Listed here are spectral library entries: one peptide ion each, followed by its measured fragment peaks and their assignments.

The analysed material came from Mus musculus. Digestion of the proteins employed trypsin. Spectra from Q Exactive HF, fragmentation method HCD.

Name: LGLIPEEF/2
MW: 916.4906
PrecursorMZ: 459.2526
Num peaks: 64
120.081 100 imm. F
129.102 8
130.050 3
130.065 4
130.086 4
132.102 10
133.086 8
136.076 16
147.113 6
149.045 8
159.092 4
165.055 7
166.086 55 y1
167.056 8
169.134 5
171.113 13 b2
173.128 4
175.119 3
182.081 8
185.092 4
187.143 3
195.076 5
197.128 6
199.108 28
199.180 10
200.139 3
201.124 11
213.087 11
215.141 5
221.084 6
221.128 7
225.043 11
226.119 6
227.103 57
229.118 3
231.114 12
239.096 6
239.175 15
241.081 4
243.133 3
256.201 3 a3
259.090 6
261.160 3
277.118 30 y2-H2O
284.197 49 b3
294.181 7
295.129 3 y2
299.062 8
310.212 3
326.172 6
338.134 4 PEE-H2O internal
342.129 7
356.145 30 PEE internal
358.160 10
369.286 10 a4
381.249 3 GLIP internal
397.280 4 b4
471.243 3
482.298 3
489.197 3
503.215 3 y4-H2O
521.225 12 y4
591.387 3
611.338 4
Posterior probability: 0.95